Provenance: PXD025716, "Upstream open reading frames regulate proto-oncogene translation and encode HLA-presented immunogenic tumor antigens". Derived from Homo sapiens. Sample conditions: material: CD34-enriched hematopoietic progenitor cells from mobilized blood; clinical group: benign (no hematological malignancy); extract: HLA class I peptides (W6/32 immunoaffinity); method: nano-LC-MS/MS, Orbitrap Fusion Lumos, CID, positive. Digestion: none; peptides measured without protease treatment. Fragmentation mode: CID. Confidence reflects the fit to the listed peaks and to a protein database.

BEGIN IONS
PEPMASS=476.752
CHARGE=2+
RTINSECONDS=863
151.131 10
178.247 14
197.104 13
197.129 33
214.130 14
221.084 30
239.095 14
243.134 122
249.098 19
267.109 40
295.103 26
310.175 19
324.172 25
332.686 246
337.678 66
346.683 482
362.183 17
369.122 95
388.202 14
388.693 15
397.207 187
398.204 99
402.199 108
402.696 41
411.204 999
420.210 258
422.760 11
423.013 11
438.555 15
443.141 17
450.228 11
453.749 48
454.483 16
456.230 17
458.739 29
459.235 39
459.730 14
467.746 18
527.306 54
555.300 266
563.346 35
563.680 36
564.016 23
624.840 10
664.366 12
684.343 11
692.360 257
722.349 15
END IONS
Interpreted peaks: 398.204: y(3) | 214.130: b(2) | 456.230: b(5) | 555.300: b(6) | 692.360: b(7) | 346.683: b(7)^2+ | 411.204: b(8)^2+ | 243.134: y(2)-H2O | 722.349: y(7)-NH3 | 197.104: b(2)-NH3 | 337.678: b(7)-H2O^2+ | 402.199: b(8)-H2O^2+ | 402.696: b(8)-NH3^2+ | 527.306: a(6) | 664.366: a(7) | 467.746: p-H2O^2+ | 249.098: int. HE-H2O | 267.109: int. HE
Likeliest peptide: GRQGGVHEL
Confidence in the match: near certain, 99%
PTMs: none | Chemical formula: C39H65N15O13 | Explained intensity: 67% | Bond coverage: 5 of 8 | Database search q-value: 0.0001 | Neutral mass: 951.489 Da | Order taken from the database: G1-R2, Q3-G5